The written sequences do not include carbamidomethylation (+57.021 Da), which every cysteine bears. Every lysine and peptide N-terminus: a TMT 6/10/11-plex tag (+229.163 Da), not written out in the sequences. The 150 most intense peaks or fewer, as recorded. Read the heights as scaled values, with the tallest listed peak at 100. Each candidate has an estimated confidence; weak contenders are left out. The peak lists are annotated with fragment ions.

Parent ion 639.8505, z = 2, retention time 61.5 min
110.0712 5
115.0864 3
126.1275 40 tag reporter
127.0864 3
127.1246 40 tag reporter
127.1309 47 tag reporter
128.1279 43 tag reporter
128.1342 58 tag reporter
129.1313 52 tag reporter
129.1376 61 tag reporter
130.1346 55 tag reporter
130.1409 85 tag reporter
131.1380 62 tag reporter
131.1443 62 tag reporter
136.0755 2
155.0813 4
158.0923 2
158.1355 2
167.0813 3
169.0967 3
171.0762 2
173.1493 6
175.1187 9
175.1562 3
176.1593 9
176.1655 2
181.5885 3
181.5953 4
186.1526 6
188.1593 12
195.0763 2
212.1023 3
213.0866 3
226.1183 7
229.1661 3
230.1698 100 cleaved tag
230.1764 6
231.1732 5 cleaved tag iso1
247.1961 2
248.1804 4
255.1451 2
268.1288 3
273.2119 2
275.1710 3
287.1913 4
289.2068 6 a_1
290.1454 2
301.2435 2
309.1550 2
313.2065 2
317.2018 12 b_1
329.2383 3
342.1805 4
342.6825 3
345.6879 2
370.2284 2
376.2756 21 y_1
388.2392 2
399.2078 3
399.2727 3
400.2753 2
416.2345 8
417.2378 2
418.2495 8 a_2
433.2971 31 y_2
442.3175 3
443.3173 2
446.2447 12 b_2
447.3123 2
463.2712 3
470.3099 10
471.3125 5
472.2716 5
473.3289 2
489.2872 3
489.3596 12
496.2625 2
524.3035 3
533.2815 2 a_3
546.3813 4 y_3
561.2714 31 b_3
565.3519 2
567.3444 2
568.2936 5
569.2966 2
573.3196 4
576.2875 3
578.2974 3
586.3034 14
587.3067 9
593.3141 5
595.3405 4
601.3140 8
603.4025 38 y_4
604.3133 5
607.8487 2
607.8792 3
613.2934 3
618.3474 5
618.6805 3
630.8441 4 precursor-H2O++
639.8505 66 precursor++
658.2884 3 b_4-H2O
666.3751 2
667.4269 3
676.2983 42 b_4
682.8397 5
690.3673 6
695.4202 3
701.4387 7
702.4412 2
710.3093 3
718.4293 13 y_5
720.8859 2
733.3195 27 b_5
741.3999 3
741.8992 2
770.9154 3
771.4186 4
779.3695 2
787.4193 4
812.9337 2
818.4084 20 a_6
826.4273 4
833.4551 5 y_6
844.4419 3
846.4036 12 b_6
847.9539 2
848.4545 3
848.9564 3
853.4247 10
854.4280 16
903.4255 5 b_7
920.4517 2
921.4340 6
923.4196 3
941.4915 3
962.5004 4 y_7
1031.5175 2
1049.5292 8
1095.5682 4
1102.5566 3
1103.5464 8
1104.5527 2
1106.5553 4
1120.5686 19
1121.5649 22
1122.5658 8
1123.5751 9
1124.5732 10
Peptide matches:
- SEDDGIGK - 0.99
Monoisotopic mass: 1277.6869 Da
Share of listed intensity explained: 68%
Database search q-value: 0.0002

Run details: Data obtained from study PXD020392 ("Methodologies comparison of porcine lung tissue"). The sample is from Sus scrofa domesticus. Recorded for this sample: material: lung tissue; tmt mix: control and hydrogen sulfide inhalation lung samples; fraction: fraction 4. The digesting enzyme was trypsin. Spectra were acquired by HCD fragmentation; the instrument was Orbitrap Fusion Lumos.